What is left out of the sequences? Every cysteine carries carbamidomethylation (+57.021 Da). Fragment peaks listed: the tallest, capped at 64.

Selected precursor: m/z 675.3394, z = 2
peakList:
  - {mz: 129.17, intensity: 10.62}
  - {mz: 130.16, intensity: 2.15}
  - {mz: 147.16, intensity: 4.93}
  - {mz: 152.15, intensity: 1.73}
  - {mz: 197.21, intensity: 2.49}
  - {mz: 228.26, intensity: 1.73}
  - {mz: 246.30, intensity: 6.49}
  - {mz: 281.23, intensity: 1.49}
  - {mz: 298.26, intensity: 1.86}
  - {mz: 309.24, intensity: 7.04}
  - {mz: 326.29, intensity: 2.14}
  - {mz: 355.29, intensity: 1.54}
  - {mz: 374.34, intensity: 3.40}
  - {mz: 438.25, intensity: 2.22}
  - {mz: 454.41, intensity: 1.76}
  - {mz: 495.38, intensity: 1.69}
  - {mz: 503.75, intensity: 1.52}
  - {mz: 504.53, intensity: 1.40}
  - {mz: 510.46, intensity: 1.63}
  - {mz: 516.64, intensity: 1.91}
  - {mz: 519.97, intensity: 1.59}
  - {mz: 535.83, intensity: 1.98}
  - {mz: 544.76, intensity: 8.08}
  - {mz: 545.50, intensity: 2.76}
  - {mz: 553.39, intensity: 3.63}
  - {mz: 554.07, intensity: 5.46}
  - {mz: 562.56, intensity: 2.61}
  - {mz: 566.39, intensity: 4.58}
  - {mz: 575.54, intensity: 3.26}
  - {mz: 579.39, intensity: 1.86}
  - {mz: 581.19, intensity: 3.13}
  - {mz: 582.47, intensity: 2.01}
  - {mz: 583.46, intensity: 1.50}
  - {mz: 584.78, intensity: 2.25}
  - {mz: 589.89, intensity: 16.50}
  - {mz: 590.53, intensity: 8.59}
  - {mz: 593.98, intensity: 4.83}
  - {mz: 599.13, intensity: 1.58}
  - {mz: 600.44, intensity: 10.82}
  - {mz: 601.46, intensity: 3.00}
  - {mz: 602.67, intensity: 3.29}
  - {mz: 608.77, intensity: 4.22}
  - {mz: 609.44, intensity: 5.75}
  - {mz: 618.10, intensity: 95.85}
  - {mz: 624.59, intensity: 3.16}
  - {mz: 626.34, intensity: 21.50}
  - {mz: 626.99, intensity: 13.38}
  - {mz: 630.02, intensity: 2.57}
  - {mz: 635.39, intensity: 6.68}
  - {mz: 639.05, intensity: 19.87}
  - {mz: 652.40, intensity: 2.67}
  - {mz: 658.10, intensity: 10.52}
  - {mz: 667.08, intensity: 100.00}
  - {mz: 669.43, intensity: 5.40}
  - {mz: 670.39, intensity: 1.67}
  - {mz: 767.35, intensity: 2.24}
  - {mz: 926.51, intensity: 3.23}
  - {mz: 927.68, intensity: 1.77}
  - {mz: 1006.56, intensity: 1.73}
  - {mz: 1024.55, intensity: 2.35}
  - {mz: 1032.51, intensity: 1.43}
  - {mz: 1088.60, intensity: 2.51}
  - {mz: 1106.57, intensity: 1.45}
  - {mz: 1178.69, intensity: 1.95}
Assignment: GGGPFHNKT[Phospho]KVK - confident
Elemental formula: C57H93N18O18P | Mass error: -0.8 ppm | Matched intensity: 35% | Bonds covered: 5 of 11 | Measured neutral mass: 1348.664 Da
Peak assignments: 129.17 is y(1)-H2O, 147.16 is y(1), 246.30 is y(2), 374.34 is y(3), 589.89 is y(9)++, 618.10 is y(10)++, 626.34 is precursor-H3PO4++, 767.35 is a(8), 1006.56 is b(10)-H3PO4

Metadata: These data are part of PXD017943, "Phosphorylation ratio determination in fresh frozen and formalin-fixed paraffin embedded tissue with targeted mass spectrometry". The sample material stems from Homo sapiens. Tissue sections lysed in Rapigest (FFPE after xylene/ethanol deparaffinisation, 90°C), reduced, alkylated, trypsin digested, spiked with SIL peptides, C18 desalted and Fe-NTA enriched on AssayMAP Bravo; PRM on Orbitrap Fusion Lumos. Recorded for this sample: material: fresh frozen brain tissue; clinical group: normal brain. Source instrument: Orbitrap Fusion Lumos. Fragments were measured at unit resolution, so match them within 0.5 m/z.